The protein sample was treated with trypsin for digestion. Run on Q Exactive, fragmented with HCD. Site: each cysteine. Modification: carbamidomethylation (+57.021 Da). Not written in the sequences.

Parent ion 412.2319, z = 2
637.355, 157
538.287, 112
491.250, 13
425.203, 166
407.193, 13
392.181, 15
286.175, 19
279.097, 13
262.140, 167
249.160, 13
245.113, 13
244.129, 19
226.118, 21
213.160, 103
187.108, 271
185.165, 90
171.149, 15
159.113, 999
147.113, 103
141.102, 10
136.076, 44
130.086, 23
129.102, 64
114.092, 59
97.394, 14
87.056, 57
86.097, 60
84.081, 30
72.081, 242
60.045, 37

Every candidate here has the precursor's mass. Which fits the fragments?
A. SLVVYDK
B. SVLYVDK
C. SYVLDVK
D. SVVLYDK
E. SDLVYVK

Option D: SVVLYDK. Matched b and y ions stand at 3 for A, 4 for B, 1 for C, 7 for D and 1 for E.

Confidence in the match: secure, 98%
Ion assignments: 147.113 = y1+ | 262.140 = y2+ | 425.203 = y3+ | 538.287 = y4+ | 637.355 = y5+ | 187.108 = b2+ | 286.175 = b3+ | 129.102 = y1-H2O+ | 130.086 = y1-NH3+ | 244.129 = y2-H2O+ | 245.113 = y2-NH3+ | 407.193 = y3-H2O+ | 60.045 = a1+ | 159.113 = a2+ | 185.165 = internal-VL-CO | 213.160 = internal-VL | 279.097 = internal-YD | 392.181 = internal-LYD | 491.250 = internal-VLYD | 72.081 = Imm-V | 84.081 = Imm-K-NH3 | 86.097 = Imm-L/I | 136.076 = Imm-Y